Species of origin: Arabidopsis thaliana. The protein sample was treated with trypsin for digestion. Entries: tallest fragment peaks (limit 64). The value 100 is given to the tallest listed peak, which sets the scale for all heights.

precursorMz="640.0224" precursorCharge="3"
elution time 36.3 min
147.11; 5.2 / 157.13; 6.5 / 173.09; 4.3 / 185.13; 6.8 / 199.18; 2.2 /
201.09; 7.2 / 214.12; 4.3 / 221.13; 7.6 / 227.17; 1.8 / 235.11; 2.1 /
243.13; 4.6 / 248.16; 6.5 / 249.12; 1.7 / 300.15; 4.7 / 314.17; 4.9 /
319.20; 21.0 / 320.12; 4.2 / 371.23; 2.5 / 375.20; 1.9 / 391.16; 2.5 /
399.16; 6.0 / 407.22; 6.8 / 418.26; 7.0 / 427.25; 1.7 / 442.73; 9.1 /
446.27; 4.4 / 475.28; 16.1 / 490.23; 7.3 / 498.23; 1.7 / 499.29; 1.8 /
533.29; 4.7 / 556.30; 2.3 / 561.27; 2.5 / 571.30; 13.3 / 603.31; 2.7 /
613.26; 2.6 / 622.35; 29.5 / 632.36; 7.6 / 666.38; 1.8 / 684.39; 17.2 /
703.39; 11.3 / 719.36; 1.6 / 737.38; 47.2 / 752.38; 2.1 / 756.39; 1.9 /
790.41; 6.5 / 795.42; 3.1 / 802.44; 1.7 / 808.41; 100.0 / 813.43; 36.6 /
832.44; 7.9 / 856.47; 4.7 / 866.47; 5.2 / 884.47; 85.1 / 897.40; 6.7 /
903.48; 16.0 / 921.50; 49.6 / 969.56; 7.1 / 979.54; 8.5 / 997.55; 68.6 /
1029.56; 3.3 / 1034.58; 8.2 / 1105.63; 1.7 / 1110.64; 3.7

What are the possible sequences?
KELAELEALLADFGVATK (99%)

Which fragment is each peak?
147.11 (y1); 248.16 (y2); 319.20 (y3); 418.26 (y4); 475.28 (y5); 622.35 (y6); 737.38 (y7); 808.41 (y8); 921.50 (y9); 1034.58 (y10); 371.23 (b3); 571.30 (b5); 684.39 (b6); 813.43 (b7); 407.22 (b7²⁺); 884.47 (b8); 442.73 (b8²⁺); 997.55 (b9); 1110.64 (b10); 719.36 (y7-H2O); 790.41 (y8-H2O); 666.38 (b6-H2O); 795.42 (b7-H2O); 866.47 (b8-H2O); 979.54 (b9-H2O); 856.47 (a8); 969.56 (a9); 157.13 (internal LA-CO); 173.09 (internal AT); 185.13 (internal LA); 199.18 (internal LL-CO); 201.09 (internal AE); 227.17 (internal LL); 243.13 (internal EL); 300.15 (internal LAD); 314.17 (internal ELA); 320.12 (internal DFG); 375.20 (internal FGVA); 391.16 (internal ADFG); 427.25 (internal LAEL)

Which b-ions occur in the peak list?
b3, b5, b6, b7, b8, b9 and b10.

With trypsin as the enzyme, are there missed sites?
The chain stayed uncut after K1, which makes 1.